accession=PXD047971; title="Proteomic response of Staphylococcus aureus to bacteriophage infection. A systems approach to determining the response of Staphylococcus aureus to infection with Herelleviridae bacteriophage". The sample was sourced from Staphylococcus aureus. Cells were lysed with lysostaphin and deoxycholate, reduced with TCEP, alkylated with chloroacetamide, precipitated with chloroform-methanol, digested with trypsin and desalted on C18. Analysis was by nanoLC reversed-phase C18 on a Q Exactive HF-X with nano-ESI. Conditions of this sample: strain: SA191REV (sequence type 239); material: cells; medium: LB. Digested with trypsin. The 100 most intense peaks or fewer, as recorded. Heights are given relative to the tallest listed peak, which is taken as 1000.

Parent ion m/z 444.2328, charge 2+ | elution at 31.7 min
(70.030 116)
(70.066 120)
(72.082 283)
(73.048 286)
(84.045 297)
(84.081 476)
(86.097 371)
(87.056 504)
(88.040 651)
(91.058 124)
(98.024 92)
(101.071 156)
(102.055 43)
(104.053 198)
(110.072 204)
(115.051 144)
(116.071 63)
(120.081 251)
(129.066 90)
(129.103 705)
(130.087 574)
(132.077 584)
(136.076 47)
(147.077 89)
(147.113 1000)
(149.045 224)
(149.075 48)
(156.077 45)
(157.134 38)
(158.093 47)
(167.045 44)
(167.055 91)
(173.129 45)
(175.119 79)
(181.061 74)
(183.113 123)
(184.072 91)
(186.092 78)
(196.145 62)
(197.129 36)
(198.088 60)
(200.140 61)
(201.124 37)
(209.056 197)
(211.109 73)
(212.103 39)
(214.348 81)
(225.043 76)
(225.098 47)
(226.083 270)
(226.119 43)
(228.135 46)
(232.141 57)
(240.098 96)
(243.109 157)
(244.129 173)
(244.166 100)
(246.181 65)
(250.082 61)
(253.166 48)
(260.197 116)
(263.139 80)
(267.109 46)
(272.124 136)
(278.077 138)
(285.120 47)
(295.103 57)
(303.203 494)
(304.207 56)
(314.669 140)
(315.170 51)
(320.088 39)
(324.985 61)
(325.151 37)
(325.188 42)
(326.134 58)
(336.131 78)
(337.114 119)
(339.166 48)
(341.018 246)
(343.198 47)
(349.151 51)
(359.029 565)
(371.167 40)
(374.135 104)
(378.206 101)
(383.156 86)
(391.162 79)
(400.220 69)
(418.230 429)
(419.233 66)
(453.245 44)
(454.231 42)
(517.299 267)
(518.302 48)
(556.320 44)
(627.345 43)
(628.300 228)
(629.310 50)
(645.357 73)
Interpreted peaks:
ion	m/z
y1 +K	147.113
y5	517.299
y6 +Q	645.357
b2 +QN	243.109
b3 +Q	371.167
y1-H2O	129.103
y1-NH3	130.087
y2-H2O	200.140
y2-NH3	201.124
y6-H2O	627.345
y6-NH3++	314.669
b2-H2O	225.098
b2-NH3	226.083
a1	101.071
imm. E-H2O	84.045
imm. K-NH3	84.081
imm. L/I	86.097
imm. N	87.056
imm. E	102.055
y6-NH3++ isotope	315.170
y5 isotope	518.302
What it could be:
#1 QNQIEGAK (fairly high, 90%)
Molecular formula: C36H62N12O14 | Explained intensity: 36% | Cleavages seen: 3 of 7 | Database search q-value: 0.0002 | From protein: Orotate phosphoribosyltransferase (pyrE, P65916) | Residues: 103-110 | Organism: Staphylococcus aureus | Neutral mass: 886.451 Da | Order not fixed by the main ion series: Q1-N2, I4-A7